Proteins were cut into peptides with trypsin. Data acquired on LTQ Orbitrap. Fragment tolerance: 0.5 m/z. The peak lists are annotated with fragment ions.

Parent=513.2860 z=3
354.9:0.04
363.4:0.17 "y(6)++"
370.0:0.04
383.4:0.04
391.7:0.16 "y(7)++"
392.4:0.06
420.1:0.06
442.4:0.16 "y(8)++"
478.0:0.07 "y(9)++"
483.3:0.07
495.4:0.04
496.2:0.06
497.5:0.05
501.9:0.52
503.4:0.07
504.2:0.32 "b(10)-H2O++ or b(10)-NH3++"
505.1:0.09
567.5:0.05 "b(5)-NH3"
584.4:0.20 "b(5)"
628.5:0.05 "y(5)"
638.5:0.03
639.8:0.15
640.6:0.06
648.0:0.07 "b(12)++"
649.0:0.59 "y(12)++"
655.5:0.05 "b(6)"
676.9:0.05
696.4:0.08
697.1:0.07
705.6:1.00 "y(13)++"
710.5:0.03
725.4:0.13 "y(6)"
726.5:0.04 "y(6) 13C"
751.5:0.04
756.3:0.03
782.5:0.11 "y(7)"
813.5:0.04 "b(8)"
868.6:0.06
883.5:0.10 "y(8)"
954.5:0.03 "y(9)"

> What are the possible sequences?
1) KIENVATGPNNRPK (confidence 0.99)

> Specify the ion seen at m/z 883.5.
m/z 883.5 represents y(8), namely the last 8 residues (TGPNNRPK), charge 1+.

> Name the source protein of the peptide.
Peptidyl-prolyl cis-trans isomerase (OsJ_13071, B9F6X2), residues 212 to 225; it is shared, with other genes numbering 1.

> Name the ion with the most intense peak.
Peak m/z 705.6 -> y(13)++: the last 13 residues (IENVATGPNNRPK), charge 2+.

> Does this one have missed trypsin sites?
The count is 1, after K1.